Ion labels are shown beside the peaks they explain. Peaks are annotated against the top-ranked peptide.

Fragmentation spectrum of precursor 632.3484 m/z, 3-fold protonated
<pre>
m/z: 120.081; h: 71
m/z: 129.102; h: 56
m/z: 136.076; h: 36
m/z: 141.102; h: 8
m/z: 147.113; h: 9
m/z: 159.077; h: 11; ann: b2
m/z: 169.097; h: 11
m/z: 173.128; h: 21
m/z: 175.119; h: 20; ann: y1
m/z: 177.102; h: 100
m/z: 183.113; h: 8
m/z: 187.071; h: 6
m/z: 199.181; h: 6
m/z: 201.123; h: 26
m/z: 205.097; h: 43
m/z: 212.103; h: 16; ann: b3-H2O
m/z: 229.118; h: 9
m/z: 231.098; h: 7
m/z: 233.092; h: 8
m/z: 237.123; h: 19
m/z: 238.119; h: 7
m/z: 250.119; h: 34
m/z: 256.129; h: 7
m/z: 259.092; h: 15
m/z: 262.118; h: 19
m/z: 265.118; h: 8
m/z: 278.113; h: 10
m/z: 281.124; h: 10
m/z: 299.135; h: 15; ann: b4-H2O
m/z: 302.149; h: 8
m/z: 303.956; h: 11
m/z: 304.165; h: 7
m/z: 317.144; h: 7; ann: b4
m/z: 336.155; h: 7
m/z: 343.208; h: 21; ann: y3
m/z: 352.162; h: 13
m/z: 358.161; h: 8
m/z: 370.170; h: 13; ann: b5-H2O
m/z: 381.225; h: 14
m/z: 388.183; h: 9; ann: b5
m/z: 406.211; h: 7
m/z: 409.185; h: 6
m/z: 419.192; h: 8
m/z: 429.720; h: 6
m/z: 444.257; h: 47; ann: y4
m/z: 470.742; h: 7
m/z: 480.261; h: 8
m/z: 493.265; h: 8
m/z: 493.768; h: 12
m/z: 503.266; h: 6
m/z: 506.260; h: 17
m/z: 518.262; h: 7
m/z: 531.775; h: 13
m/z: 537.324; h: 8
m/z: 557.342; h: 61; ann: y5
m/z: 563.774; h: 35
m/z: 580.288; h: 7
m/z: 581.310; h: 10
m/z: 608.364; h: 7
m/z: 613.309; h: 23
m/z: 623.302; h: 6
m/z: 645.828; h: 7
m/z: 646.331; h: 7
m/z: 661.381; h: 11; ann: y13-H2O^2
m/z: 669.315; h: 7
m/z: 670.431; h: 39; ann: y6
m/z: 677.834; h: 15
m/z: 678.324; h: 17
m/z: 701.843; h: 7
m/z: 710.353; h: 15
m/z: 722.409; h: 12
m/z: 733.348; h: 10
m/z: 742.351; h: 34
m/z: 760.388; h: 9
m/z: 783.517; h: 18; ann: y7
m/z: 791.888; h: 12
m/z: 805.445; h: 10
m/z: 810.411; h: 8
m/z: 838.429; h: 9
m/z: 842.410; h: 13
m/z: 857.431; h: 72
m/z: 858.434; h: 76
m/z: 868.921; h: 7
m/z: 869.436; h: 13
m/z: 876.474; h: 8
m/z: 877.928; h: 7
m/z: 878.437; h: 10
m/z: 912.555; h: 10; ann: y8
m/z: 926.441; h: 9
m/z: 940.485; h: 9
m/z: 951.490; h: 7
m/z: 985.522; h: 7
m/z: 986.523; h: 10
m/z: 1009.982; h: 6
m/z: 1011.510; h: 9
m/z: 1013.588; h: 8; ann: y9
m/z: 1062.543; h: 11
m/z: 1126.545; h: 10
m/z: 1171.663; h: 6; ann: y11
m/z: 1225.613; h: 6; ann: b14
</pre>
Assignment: ASASAPAPASATEILLTPAR [99%]
Formula: C82H139N23O28; Mass error: +3.9 ppm; Cleavages seen: 12 of 19; From protein: Integral membrane protein 2C (ITM2C, Q9NQX7)
Probable co-eluting peptide: GFGFVTYATVEEVDAAM(ox)NARPHK (4+, m/z 632.31): 147.113 is y1, 205.097 is b2, 262.118 is b3, 381.225 is y3, 409.185 is b4, 537.324 is y4, 608.364 is y5, 722.409 is y6, 940.485 is y8, 1011.510 is y9, 1126.545 is y10

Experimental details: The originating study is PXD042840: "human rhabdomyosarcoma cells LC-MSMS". Sample source (organism): Homo sapiens. Conditions of this sample: run type: blank. Enzyme used for proteolysis: trypsin. Tandem mass spectra were obtained on Q Exactive HF by means of HCD fragmentation.